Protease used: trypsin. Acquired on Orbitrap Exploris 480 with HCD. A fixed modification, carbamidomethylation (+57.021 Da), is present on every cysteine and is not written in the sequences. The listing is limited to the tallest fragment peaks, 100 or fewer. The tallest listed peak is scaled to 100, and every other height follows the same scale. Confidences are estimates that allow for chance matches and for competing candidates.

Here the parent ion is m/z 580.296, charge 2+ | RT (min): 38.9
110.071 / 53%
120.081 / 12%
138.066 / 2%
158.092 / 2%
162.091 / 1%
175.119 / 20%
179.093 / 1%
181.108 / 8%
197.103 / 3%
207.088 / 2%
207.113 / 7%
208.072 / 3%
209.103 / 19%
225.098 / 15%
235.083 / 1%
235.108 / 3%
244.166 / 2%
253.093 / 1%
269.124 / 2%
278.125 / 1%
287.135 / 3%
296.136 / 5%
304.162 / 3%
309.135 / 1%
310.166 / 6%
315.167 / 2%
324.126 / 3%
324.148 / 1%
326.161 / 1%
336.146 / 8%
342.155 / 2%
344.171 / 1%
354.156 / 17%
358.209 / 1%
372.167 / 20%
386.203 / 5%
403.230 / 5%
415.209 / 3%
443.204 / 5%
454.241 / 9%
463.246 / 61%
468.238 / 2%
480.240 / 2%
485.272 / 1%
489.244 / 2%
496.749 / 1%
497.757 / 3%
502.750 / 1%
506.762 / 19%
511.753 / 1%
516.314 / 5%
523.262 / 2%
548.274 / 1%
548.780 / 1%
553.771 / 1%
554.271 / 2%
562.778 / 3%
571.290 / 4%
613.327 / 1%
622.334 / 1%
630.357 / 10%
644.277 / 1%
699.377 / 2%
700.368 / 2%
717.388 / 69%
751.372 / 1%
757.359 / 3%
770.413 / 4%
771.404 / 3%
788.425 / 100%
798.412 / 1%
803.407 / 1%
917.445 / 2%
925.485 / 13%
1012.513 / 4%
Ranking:
#1 FSHASNIVER (very high, 99%)
Explained intensity: 89% | Cleavages seen: 9 of 9 | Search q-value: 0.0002 | Protein's organism: Dehalobacter restrictus | Measured neutral mass: 1158.577 Da | Order taken from the database: none
Assigned peaks: 110.071 [imm(H)]; 120.081 [imm(F)]; 158.092 [y1-NH3]; 175.119 [y1]; 181.108 [internal-HA-CO]; 197.103 [internal-SH-CO]; 207.088 [internal-SH-H2O]; 207.113 [a2]; 209.103 [internal-HA]; 225.098 [internal-SH]; 235.108 [b2]; 278.125 [internal-SHA-H2O]; 287.135 [y2-NH3]; 296.136 [internal-SHA]; 304.162 [y2]; 315.167 [internal-SNI]; 344.171 [a3]; 354.156 [b3-H2O]; 372.167 [b3]; 386.203 [y3-NH3]; 403.230 [y3]; 415.209 [a4]; 443.204 [b4]; 454.241 [y8-H2O++]; 463.246 [y8++]; 497.757 [y9-H2O++]; 506.762 [y9++]; 516.314 [y4]; 571.290 [precursor-H2O++]; 613.327 [y5-NH3]; 630.357 [y5]; 644.277 [b6]; 699.377 [y6-H2O]; 700.368 [y6-NH3]; 717.388 [y6]; 757.359 [b7]; 770.413 [y7-H2O]; 771.404 [y7-NH3]; 788.425 [y7]; 925.485 [y8]; 1012.513 [y9]